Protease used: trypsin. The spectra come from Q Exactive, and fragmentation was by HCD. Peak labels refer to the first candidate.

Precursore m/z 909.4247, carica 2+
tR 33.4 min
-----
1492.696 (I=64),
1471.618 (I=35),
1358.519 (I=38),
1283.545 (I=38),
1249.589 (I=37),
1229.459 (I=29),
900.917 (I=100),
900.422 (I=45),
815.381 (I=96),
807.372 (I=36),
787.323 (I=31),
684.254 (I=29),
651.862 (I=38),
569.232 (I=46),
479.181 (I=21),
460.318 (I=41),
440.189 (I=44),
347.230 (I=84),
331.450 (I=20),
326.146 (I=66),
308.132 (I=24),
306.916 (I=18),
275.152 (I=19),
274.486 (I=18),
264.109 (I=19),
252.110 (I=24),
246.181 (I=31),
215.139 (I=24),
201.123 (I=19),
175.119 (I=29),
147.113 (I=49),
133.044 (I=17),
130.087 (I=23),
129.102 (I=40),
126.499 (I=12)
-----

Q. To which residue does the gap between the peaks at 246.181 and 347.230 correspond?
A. The gap equals 101.049 and corresponds to threonine (T), which has a residue mass of 101.048.

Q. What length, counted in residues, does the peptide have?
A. Its length is 16 residues.

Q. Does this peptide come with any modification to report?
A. Yes. Present: carbamidomethylation on C10.

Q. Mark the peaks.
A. 147.113 (y(1)), 246.181 (y(2)), 347.230 (y(3)), 460.318 (y(4)), 1492.696 (y(13)), 815.381 (y(14)++), 326.146 (b(3)), 440.189 (b(4)), 569.232 (b(5)), 684.254 (b(6)), 1358.519 (b(12)), 1471.618 (b(13)), 129.102 (y(1)-H2O), 130.087 (y(1)-NH3), 308.132 (b(3)-H2O), 900.422 (precursor-H2O++), 900.917 (precursor-NH3++), 201.123 (int TV), 215.139 (int LT), 252.110 (int HN), 133.044 (imm C(cam))

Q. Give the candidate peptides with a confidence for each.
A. STHNEDQASC(+57.02)EVLTVK
Conf.: 99%

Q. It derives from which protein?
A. Protein phosphatase 1H (Ppm1h, Q3UYC0), residues 89 to 104.

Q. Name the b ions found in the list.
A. b3, b4, b5, b6, b12 and b13.

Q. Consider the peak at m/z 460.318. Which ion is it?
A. The ion y(4) accounts for m/z 460.318: the last 4 residues (LTVK), charge 1+.